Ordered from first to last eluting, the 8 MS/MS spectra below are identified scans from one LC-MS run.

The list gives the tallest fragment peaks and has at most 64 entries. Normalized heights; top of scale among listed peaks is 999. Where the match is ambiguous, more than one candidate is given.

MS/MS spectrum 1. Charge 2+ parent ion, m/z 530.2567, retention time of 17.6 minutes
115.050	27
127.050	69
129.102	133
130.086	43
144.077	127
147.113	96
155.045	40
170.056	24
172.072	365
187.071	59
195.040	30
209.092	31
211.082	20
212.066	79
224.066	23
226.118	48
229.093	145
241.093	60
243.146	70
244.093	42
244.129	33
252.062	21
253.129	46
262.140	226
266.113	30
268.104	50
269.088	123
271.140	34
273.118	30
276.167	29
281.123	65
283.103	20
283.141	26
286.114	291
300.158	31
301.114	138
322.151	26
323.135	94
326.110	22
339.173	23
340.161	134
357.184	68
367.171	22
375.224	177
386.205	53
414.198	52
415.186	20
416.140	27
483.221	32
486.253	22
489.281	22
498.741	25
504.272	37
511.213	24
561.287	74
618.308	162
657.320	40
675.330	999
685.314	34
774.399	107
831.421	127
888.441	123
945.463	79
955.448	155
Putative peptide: NGGGVGGGELDK
ID confidence: 0.99
Labelled peaks: 115.050 int(GG), 129.102 y1-H2O, 130.086 y1-NH3, 144.077 a2, 147.113 y1, 155.045 b2-NH3, 172.072 b2, 187.071 int(GE), 211.082 b3-H2O, 212.066 b3-NH3, 229.093 b3, 244.093 int(GGE), 244.129 y2-H2O, 262.140 y2, 268.104 b4-H2O, 269.088 b4-NH3, 271.140 int(GGGV), 286.114 b4, 301.114 int(GGGE), 367.171 b5-H2O, 375.224 y3, 486.253 y4-H2O, 561.287 y5, 618.308 y6, 657.320 y7-H2O, 675.330 y7, 774.399 y8, 831.421 y9, 888.441 y10, 945.463 y11

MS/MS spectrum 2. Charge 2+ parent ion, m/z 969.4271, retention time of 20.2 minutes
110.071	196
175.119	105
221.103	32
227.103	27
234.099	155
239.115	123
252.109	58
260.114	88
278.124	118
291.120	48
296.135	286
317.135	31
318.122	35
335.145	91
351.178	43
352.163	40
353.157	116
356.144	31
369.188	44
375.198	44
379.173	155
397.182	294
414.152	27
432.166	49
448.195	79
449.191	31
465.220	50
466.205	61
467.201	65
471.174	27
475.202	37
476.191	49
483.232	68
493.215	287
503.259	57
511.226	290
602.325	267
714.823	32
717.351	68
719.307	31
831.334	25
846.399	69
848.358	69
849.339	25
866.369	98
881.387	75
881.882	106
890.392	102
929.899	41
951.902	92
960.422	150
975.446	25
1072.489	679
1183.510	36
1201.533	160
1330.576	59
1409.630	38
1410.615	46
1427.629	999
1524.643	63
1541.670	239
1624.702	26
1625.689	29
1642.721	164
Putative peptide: GTHTNPEEPEEDVQAER
ID confidence: 0.99
Labelled peaks: 110.071 imm. H, 175.119 y1, 221.103 int(TH-H2O), 227.103 int(PE), 239.115 int(TH), 278.124 b3-H2O, 296.135 b3, 335.145 int(HTN-H2O), 353.157 int(HTN), 356.144 int(PEE), 369.188 a4, 375.198 y3, 379.173 b4-H2O, 397.182 b4, 471.174 int(PEED), 483.232 a5, 493.215 b5-H2O, 503.259 y4, 511.226 b5, 602.325 y5, 717.351 y6, 719.307 b7-H2O, 846.399 y7, 848.358 b8-H2O, 849.339 b8-NH3, 866.369 b8, 881.387 y15-H2O 2+, 881.882 y15-NH3 2+, 890.392 y15 2+, 960.422 precursor-H2O 2+, 975.446 y8, 1072.489 y9, 1201.533 y10, 1330.576 y11, 1409.630 y12-H2O, 1427.629 y12, 1524.643 y13-NH3, 1541.670 y13, 1624.702 y14-H2O, 1625.689 y14-NH3, 1642.721 y14

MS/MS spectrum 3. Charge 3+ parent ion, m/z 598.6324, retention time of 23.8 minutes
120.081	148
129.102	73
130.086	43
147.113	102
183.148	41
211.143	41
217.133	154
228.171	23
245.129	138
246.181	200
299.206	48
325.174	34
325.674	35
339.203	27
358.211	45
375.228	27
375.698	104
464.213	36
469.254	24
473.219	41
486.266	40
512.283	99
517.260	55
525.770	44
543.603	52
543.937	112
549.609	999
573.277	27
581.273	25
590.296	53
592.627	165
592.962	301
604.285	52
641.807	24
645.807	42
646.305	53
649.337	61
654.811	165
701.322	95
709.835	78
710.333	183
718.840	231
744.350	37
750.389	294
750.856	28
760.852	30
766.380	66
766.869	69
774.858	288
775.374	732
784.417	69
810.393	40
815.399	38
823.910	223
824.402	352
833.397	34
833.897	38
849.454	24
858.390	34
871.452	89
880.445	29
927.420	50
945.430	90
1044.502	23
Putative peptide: FPLQEENSVTHHEVK
ID confidence: 0.99
Labelled peaks: 120.081 imm. F, 129.102 y1-H2O, 130.086 y1-NH3, 147.113 y1, 183.148 int(PL-CO), 211.143 int(PL), 217.133 a2, 228.171 y2-H2O, 245.129 b2, 246.181 y2, 325.174 y5 2+, 339.203 int(PLQ), 358.211 b3, 375.228 y3, 375.698 y6 2+, 486.266 b4, 512.283 y4, 517.260 y9-NH3 2+, 525.770 y9 2+, 549.609 y14 3+, 590.296 y10 2+, 592.627 precursor-H2O 3+, 592.962 precursor-NH3 3+, 641.807 b11 2+, 645.807 y11-H2O 2+, 646.305 y11-NH3 2+, 649.337 y5, 654.811 y11 2+, 701.322 b12-H2O 2+, 709.835 y12-H2O 2+, 710.333 b12 2+, 718.840 y12 2+, 744.350 b6, 750.389 y6, 766.380 y13-H2O 2+, 766.869 y13-NH3 2+, 774.858 b13 2+, 775.374 y13 2+, 823.910 y14 2+, 824.402 b14 2+, 849.454 y7, 858.390 b7, 927.420 b8-H2O, 945.430 b8, 1044.502 b9

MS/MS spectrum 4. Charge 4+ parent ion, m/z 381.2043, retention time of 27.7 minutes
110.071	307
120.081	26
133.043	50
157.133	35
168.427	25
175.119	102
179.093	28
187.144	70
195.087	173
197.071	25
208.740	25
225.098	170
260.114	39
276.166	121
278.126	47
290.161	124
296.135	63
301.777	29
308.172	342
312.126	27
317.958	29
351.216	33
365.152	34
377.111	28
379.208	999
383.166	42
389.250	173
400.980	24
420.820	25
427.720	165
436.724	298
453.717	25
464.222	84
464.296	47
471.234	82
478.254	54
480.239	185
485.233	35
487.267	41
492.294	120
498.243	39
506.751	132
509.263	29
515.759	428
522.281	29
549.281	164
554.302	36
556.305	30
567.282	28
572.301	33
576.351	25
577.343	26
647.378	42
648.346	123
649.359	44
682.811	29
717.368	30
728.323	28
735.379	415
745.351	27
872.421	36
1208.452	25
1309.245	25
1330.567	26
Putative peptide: HGLAIASHSVC(+57.02)LTR
ID confidence: 0.99
Labelled peaks: 110.071 imm. H, 133.043 imm. C(cam), 175.119 y1, 195.087 b2, 225.098 int(SH), 276.166 y2, 278.126 int(ASH-H2O), 290.161 b3-H2O, 296.135 int(ASH), 308.172 b3, 351.216 a4, 379.208 b4, 383.166 int(ASHS), 389.250 y3, 427.720 y7-H2O 2+, 436.724 y7 2+, 464.296 a5, 471.234 y8-H2O 2+, 478.254 b10-H2O 2+, 480.239 y8 2+, 487.267 b10 2+, 492.294 b5, 506.751 y9-H2O 2+, 515.759 y9 2+, 549.281 y4, 567.282 b11 2+, 572.301 y10 2+, 648.346 y5, 717.368 y6-H2O, 735.379 y6

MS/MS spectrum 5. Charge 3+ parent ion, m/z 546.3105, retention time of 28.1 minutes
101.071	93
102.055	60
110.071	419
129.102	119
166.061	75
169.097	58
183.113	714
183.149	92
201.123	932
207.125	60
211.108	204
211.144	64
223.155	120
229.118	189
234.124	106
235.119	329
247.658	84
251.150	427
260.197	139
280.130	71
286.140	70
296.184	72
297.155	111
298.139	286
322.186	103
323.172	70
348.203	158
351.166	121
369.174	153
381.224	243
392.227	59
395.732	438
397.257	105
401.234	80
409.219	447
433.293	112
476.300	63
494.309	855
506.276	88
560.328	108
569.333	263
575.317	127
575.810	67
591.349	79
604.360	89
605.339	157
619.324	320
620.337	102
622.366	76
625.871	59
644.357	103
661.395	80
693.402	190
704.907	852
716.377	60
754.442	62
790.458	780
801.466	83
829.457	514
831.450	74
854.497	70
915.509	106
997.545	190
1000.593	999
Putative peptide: EVSALHPLPAQPHLK
ID confidence: 0.99
Labelled peaks: 101.071 imm. Q, 102.055 a1, 110.071 imm. H, 129.102 y1-H2O, 169.097 int(PA), 183.149 int(PL-CO), 201.123 a2, 207.125 int(HP-CO), 211.108 b2-H2O, 211.144 int(PL), 223.155 int(LH-CO), 229.118 b2, 235.119 int(HP), 247.658 y4 2+, 251.150 int(LH), 260.197 y2, 297.155 int(PAQ), 298.139 b3-H2O, 322.186 int(ALH), 348.203 int(LHP), 369.174 b4-H2O, 395.732 y7 2+, 397.257 y3, 409.219 int(SALH), 476.300 y4-H2O, 494.309 y4, 569.333 y10 2+, 605.339 y5-NH3, 619.324 b6-H2O, 622.366 y5, 625.871 y11 2+, 661.395 y12 2+, 693.402 y6, 704.907 y13 2+, 716.377 b7-H2O, 754.442 y14 2+, 790.458 y7, 829.457 b8-H2O, 997.545 b10-H2O, 1000.593 y9

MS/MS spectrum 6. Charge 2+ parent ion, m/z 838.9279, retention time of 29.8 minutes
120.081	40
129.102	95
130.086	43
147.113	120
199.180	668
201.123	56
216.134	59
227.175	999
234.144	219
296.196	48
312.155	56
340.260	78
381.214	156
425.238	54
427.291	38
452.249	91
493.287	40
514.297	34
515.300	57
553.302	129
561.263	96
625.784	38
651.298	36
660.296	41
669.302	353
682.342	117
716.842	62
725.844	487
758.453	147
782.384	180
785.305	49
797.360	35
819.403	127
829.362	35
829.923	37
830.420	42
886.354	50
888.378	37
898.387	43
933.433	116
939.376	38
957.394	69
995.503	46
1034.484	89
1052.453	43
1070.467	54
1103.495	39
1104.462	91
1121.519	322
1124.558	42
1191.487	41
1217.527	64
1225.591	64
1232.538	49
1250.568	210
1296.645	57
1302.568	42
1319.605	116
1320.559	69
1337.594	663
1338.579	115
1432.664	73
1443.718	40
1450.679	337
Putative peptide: ILISESTNHETAFSK
ID confidence: 0.99
Labelled peaks: 120.081 imm. F, 129.102 y1-H2O, 130.086 y1-NH3, 147.113 y1, 199.180 a2, 201.123 int(IS), 216.134 y2-H2O, 227.175 b2, 234.144 y2, 340.260 b3, 381.214 y3, 427.291 b4, 452.249 y4, 553.302 y5, 561.263 y10 2+, 625.784 y11 2+, 660.296 y12-H2O 2+, 669.302 y12 2+, 682.342 y6, 716.842 y13-H2O 2+, 725.844 y13 2+, 782.384 y14 2+, 819.403 y7, 829.923 precursor-H2O 2+, 830.420 precursor-NH3 2+, 933.433 y8, 995.503 b9, 1034.484 y9, 1103.495 y10-H2O, 1121.519 y10, 1124.558 b10, 1225.591 b11, 1232.538 y11-H2O, 1250.568 y11, 1296.645 b12, 1320.559 y12-NH3, 1337.594 y12, 1432.664 y13-H2O, 1443.718 b13, 1450.679 y13

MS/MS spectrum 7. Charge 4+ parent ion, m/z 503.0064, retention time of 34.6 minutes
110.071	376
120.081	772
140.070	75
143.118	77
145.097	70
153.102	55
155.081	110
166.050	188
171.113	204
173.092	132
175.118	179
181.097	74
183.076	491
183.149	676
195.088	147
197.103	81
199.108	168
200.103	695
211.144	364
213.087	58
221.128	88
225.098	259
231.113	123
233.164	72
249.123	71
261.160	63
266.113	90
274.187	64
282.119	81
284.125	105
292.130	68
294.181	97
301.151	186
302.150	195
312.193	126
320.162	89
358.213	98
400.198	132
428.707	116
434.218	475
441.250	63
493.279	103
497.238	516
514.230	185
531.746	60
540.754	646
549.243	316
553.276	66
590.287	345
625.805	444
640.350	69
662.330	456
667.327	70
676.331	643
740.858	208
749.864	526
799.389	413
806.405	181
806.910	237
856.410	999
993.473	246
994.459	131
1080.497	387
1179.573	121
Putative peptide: AQTPLFTAVSHGHLDC(+57.02)VR
ID confidence: 0.99
Labelled peaks: 110.071 imm. H, 120.081 imm. F, 143.118 int(AV-CO), 145.097 int(TA-CO), 155.081 int(TA-H2O), 171.113 int(AV), 173.092 int(TA), 175.118 y1, 181.097 int(TP-H2O), 183.076 b2-NH3, 183.149 int(PL-CO), 195.088 int(HG), 197.103 int(SH-CO), 199.108 int(TP), 200.103 b2, 211.144 int(PL), 221.128 int(FT-CO), 225.098 int(SH), 231.113 int(FT-H2O), 233.164 int(LF-CO), 249.123 int(FT), 261.160 int(LF), 274.187 y2, 282.119 int(SHG), 284.125 b3-NH3, 294.181 int(TPL-H2O), 301.151 b3, 302.150 int(FTA-H2O), 312.193 int(TPL), 320.162 int(FTA), 358.213 int(PLF), 400.198 y6 2+, 428.707 y7 2+, 434.218 y3, 493.279 b5-H2O, 497.238 y8 2+, 531.746 y9-H2O 2+, 540.754 y9 2+, 549.243 y4, 590.287 y10 2+, 625.805 y11 2+, 640.350 b6-H2O, 662.330 y5, 667.327 y12-H2O 2+, 676.331 y12 2+, 740.858 y13-H2O 2+, 749.864 y13 2+, 799.389 y6, 806.405 y14 2+, 806.910 y14 2+ M+1, 856.410 y7, 993.473 y8, 1080.497 y9, 1179.573 y10

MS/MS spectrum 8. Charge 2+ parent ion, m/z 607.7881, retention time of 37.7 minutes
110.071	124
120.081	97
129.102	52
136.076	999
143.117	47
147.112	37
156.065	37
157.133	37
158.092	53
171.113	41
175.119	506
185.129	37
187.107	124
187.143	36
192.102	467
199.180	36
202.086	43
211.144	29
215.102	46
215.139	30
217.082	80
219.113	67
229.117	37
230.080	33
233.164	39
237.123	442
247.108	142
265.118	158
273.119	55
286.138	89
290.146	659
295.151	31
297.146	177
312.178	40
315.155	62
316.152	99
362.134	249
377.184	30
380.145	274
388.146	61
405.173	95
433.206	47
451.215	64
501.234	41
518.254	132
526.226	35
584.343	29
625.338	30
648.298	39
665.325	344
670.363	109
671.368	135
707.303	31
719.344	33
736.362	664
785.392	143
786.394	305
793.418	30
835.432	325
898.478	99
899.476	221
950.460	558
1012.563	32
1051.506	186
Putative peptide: YTDVAFLDDR
ID confidence: 0.99
Labelled peaks: 120.081 imm. F, 136.076 imm. Y, 143.117 int(VA-CO), 158.092 y1-NH3, 171.113 int(VA), 175.119 y1, 187.107 int(DV-CO), 215.102 int(DV), 217.082 int(TD), 219.113 int(AF), 229.117 int(LD), 237.123 a2, 247.108 b2-H2O, 265.118 b2, 273.119 y2-NH3, 286.138 int(DVA), 290.146 y2, 316.152 int(TDV), 362.134 b3-H2O, 380.145 b3, 388.146 y3-NH3, 405.173 y3, 433.206 int(DVAF), 501.234 y4-NH3, 518.254 y4, 648.298 y5-NH3, 665.325 y5, 736.362 y6, 835.432 y7, 950.460 y8, 1051.506 y9

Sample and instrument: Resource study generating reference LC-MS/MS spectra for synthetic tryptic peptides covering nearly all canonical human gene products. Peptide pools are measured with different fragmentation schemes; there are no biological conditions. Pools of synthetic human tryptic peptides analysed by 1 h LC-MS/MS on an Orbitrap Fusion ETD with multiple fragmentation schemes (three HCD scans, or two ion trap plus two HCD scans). Conditions of this sample: run type: standard. Fragmentation used: HCD. Source: synthetic peptides.